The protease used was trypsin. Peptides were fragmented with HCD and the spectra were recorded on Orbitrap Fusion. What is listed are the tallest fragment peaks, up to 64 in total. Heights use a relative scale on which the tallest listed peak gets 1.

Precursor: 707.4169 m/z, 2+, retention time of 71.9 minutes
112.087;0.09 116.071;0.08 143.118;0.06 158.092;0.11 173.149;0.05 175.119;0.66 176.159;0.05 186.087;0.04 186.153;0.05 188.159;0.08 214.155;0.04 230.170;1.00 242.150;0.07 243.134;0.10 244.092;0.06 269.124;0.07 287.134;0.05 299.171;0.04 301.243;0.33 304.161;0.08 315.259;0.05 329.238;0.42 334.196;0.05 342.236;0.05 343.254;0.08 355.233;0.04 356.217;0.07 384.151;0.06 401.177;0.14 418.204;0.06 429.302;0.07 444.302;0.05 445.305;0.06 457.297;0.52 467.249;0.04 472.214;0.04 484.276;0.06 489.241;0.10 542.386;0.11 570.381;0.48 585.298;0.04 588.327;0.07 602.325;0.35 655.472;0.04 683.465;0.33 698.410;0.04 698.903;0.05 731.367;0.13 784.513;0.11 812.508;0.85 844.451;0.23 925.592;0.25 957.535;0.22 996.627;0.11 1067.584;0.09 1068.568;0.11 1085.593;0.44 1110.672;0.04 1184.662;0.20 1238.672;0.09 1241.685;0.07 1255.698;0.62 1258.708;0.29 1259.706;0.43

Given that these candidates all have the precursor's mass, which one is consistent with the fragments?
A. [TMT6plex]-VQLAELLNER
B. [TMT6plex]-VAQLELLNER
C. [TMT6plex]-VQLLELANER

Choose C, [TMT6plex]-VQLLELANER. Ion types: b and y; matched: 11 for A, 7 for B and 17 for C.

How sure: secure, 99%
Ions assigned: intact tag (230.17), b5 (812.51), y1 (175.12), b2 (457.30), b3 (570.38), y9 (1085.59), b1 (329.24), y5 (602.33), b4 (683.47), a1 (301.24), b6 (925.59), y7 (844.45), y8 (957.54), y3-17 (401.18), y6 (731.37), y9-17 (1068.57), b7 (996.63), y1-17 (158.09), a3 (542.39), a5 (784.51), y4 (489.24), int(LE) (243.13), y9-18 (1067.58), immonium R-17 (112.09), y2 (304.16), a2 (429.30), int(QL) (242.15), int(LLE) (356.22), y3 (418.20), int(NE) (244.09), int(QLLE) (484.28), y2-17 (287.13), p-17^2 (698.90), int(QL-28) (214.16), b8 (1110.67), y4-17 (472.21), int(QLL) (355.23), a4 (655.47), int(LAN) (299.17), y5-17 (585.30), p-18^2 (698.41), int(AN) (186.09)